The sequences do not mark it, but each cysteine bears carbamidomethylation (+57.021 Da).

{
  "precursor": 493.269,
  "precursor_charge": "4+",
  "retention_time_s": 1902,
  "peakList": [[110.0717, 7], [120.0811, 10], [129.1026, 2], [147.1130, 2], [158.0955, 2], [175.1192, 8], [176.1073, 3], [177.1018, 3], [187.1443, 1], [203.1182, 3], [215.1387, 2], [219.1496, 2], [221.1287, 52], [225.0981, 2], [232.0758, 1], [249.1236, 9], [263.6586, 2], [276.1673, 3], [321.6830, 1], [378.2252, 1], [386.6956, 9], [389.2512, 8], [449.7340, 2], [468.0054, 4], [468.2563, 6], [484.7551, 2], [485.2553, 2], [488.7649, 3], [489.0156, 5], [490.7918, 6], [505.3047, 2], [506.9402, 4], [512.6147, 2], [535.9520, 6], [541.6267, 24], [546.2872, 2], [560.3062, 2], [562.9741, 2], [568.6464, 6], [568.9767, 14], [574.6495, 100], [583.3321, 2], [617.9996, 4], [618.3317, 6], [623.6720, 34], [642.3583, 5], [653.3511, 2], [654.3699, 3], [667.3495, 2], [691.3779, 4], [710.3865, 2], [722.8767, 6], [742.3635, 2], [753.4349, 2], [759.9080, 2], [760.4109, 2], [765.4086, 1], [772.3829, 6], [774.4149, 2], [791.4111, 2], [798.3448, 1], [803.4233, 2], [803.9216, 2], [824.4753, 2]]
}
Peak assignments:
110.07 → imm(H)
120.08 → imm(F)
175.12 → y1
176.11 → y4^3
187.14 → int(LT-CO)
215.14 → int(LT)
221.13 → a2
225.10 → int(SH)
249.12 → b2
263.66 → y4^2
276.17 → y2
389.25 → y3
468.01 → y16^4
468.26 → y16^4 isotope
488.76 → p-H2O^4
489.02 → p-NH3^4
490.79 → y9^2
512.61 → y13^3
541.63 → y14^3
574.65 → y15^3
583.33 → y5
623.67 → y16^3
654.37 → y6
691.38 → y12-NH3^2
722.88 → b13^2
753.43 → y7
759.91 → y13-NH3^2
760.41 → y13-NH3^2 isotope
791.41 → b14^2
803.42 → y14-NH3^2
803.92 → y14-NH3^2 isotope
824.48 → y8
Peptide: TFVSHFRDRAVAGHLTR
Assignment confidence: firm, 99%
Modifications: none
Formula: C87H136N30O23
Theoretical neutral mass: 1969.0395 Da
Share of listed intensity explained: 75%
Cleavages seen: 13 of 16
Order not shown by the fragments: H5-D8

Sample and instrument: Organism(s): Homo sapiens. The protease used was trypsin. Fragmentation = HCD.